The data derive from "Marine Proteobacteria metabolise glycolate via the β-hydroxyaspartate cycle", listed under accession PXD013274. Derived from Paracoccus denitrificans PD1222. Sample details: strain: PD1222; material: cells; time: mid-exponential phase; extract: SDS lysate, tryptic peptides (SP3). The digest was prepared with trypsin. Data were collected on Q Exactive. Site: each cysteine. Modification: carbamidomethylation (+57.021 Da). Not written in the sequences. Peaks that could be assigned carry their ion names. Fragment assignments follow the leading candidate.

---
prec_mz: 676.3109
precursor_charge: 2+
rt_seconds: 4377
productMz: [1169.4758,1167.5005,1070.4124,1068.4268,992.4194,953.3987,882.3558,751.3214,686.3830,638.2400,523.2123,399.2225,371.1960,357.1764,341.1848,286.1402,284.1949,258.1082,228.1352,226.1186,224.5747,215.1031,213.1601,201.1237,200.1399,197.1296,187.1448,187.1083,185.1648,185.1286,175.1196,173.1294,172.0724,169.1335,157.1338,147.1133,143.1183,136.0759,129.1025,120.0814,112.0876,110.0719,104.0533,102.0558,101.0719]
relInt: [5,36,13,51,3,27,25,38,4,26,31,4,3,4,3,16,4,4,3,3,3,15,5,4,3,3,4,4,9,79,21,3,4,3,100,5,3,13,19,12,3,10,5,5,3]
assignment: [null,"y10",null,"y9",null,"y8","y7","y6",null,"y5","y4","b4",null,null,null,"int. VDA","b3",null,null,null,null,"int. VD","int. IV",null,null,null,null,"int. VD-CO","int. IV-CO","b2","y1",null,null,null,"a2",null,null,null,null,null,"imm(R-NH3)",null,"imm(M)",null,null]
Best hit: AIVDAMLDCGMR
Probability correct: 0.99
Lower-ranked matches: none found
Mods: only the fixed ones
Molecular formula: C54H94N16O18S3
Precursor error: -1.6 ppm
Bonds covered: 8 of 11
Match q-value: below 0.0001
Protein: Short-chain dehydrogenase/reductase SDR (Pden_3572, A1B7Z6)
Protein positions: 22-33
Organism: Paracoccus denitrificans